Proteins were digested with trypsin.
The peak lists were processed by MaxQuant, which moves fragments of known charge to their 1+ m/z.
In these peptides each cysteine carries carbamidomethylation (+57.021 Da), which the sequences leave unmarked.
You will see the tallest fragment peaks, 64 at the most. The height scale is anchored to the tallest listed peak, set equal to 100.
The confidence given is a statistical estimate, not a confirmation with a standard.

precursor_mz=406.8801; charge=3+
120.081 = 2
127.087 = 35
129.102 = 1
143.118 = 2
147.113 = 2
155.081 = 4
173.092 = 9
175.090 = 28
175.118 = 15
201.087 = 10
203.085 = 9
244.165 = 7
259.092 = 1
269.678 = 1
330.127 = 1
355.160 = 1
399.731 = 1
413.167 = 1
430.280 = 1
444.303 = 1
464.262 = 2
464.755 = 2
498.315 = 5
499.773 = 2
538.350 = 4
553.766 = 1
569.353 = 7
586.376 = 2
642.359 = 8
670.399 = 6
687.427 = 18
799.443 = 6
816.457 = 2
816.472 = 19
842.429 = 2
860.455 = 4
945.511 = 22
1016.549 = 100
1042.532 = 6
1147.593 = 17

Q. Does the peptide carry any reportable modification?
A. No, none.

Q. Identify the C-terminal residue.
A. Arginine (R)

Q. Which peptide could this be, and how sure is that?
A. AMAEETAALRR
P(correct): 99%
Alternatives: none

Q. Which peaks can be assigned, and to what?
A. 175.118 y(1) | 444.303 y(3) | 586.376 y(5) | 687.427 y(6) | 816.472 y(7) | 945.511 y(8) | 1016.549 y(9) | 1147.593 y(10) | 203.085 b(2) | 498.315 y(4)-NH3 | 569.353 y(5)-NH3 | 670.399 y(6)-NH3 | 799.443 y(7)-NH3 | 399.731 y(7)-H2O²⁺ | 464.262 y(8)-H2O²⁺ | 464.755 y(8)-NH3²⁺ | 499.773 y(9)-H2O²⁺ | 175.090 a(2) | 155.081 int TA-H2O | 173.092 int TA | 201.087 int AE | 259.092 int EE | 330.127 int AEE

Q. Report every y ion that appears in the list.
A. y1, y3, y5, y6, y7, y8, y9 and y10.

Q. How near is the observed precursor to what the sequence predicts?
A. m/z calculated: 406.8802. Resulting error: -0.2 ppm.

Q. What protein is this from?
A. SFRICE_005175 (SFRICE_005175, A0A2H1WQT2, Spodoptera frugiperda), residues 216 to 226; the same sequence is also encoded elsewhere (other genes: 2).

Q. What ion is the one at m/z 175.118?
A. The ion observed at m/z 175.118 is y(1). It represents the last residue (R), charge 1+.